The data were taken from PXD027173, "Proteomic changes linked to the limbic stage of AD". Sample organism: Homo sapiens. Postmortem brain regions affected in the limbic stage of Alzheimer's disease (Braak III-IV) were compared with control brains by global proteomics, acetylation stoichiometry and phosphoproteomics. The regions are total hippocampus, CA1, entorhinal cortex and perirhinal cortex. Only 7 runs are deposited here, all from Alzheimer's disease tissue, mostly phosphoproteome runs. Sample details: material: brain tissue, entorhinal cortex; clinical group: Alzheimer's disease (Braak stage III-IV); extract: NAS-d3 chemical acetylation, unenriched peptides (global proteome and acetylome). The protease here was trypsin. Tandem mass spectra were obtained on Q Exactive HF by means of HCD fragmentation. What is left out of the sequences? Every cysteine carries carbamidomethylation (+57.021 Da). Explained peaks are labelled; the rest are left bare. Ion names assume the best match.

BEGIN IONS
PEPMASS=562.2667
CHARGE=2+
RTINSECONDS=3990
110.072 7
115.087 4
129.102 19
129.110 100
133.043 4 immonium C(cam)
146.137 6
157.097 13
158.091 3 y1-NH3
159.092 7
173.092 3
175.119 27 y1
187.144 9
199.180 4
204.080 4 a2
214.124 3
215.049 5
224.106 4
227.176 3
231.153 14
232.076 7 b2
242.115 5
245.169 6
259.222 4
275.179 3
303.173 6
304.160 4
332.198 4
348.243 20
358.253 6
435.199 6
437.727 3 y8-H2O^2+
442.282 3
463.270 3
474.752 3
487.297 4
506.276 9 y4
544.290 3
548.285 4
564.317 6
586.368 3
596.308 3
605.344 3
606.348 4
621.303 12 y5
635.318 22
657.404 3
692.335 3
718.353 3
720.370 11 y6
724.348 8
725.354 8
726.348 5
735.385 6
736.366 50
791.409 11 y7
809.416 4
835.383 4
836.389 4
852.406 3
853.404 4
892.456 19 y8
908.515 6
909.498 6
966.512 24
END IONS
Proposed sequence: ACTAVDMISR 99%
Calculated mass: 1122.5162 Da; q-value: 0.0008; Organism: Homo sapiens; Neutral mass: 1122.519 Da; Order not fixed by the main ion series: A1-C2, M7-S9